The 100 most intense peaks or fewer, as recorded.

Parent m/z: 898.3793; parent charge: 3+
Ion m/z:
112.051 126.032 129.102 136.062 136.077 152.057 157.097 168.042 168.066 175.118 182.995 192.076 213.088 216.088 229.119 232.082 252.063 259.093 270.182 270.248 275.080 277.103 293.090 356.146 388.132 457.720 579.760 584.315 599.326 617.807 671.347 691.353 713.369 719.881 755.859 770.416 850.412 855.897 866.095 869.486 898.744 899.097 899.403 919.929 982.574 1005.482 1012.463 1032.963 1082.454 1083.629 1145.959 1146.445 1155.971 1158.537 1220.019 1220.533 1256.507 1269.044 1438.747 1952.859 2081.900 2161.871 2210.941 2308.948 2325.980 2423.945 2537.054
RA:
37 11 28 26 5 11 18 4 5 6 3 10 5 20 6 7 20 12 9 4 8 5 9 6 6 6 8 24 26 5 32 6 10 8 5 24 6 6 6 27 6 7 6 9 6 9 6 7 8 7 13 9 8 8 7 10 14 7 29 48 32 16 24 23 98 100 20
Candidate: GVIDEEDS(+79.97)EEEFTKEYNPQAQR
Posterior probability: 0.98
Modifications: phosphorylation on S8
Elemental formula: C110H166N29O48P
Theoretical neutral mass: 2692.1178 Da
Cleavages seen: 10 of 21
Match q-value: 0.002
Protein's organism: Exaiptasia diaphana
Measured neutral mass: 2692.116 Da
Explained peaks:
129.102	a_2
136.077	Y immonium
157.097	b_2
175.118	y_1
229.119	int(ID)
259.093	int(EE)
270.182	b_3
388.132	int(EEE)
599.326	y_5
617.807	y_10++
691.353	y_11++
713.369	y_6
755.859	y_12++
1005.482	y_8
1145.959	y_18-H2O++
1146.445	y_18-NH3++
1220.019	y_20-H3PO4++
1269.044	y_20++
1952.859	y_16-H3PO4
2081.900	y_17-H3PO4
2161.871	y_17-H2O
2210.941	y_18-H3PO4
2308.948	y_18
2325.980	y_19-H3PO4
2423.945	y_19
2537.054	y_20

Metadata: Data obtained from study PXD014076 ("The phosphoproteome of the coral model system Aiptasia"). The sample originates from Exaiptasia diaphana. Phosphoproteomics of the sea anemone Aiptasia comparing aposymbiotic (symbiont-free) and symbiotic anemones. The sample: material: whole anemones; extract: TiO2 phosphopeptide enrichment after high pH fractionation. The proteins underwent trypsin digestion. Processing: isotope clusters collapsed and converted to charge 1; other peaks left as measured.